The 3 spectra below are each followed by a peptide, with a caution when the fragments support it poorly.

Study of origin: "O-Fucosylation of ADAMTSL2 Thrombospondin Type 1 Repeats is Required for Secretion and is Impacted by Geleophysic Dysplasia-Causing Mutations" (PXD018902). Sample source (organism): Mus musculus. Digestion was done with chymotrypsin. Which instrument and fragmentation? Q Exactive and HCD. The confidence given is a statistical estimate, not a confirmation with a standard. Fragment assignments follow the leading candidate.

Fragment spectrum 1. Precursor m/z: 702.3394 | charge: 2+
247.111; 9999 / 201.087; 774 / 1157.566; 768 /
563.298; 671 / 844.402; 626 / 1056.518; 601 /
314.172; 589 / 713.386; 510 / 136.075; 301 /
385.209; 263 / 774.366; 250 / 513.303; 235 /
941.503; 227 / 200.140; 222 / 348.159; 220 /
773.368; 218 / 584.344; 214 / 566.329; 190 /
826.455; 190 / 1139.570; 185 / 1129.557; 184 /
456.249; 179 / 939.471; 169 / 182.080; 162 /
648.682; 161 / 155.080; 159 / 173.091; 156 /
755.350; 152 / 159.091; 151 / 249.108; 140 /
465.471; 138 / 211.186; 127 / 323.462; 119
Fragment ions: y2 +PM = 247.111; y3 +T = 348.159; b2 +AE = 201.087; b3 +I = 314.172; b4 +A = 385.209; b5 +K = 513.303; b6 +A = 584.344; b7 +E = 713.386; b8 +L = 826.455; b9 +D = 941.503; b10 +D = 1056.518; b11 +T = 1157.566; b6-H2O = 566.329; b11-H2O = 1139.570; a2 = 173.091; int AK = 200.140
First choice: AEIAKAELDDTPM (firm)
Mass error: -0.5 ppm
Matched intensity: 80%
Bonds covered: 10 of 12
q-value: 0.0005

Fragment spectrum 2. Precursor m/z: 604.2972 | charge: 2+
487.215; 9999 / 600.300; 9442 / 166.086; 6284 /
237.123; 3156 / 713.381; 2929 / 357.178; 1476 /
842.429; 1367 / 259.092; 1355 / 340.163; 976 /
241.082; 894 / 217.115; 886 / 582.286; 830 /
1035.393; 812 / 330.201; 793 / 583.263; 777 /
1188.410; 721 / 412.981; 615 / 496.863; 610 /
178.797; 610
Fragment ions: y1 +F = 166.086; y2 +A = 237.123; b4 = 487.215; b5 +L = 600.300; b6 +L = 713.381; b7 +E = 842.429; b3-H2O = 340.163; b5-H2O = 582.286; int EE-H2O = 241.082; int EE = 259.092; int NEL = 357.178
First choice: [Carbamidomethyl]-VSNELLEEAF (fair)

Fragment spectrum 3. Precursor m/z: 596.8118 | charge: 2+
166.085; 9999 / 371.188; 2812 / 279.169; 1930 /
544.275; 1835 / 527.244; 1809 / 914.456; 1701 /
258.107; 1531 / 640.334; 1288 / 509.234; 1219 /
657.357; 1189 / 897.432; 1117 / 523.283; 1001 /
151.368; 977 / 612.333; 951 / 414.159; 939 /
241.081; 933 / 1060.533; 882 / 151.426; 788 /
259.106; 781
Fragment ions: y1 +F = 166.085; y2 +L = 279.169; b6 = 544.275; b7 +I = 657.357; b9 +QE = 914.456; b6-NH3 = 527.244; b7-NH3 = 640.334; b9-NH3 = 897.432; int QE = 258.107
First choice: IGNSTAIQELF (good)
Mass error: -3.8 ppm
Matched intensity: 67%
Bonds covered: 4 of 10
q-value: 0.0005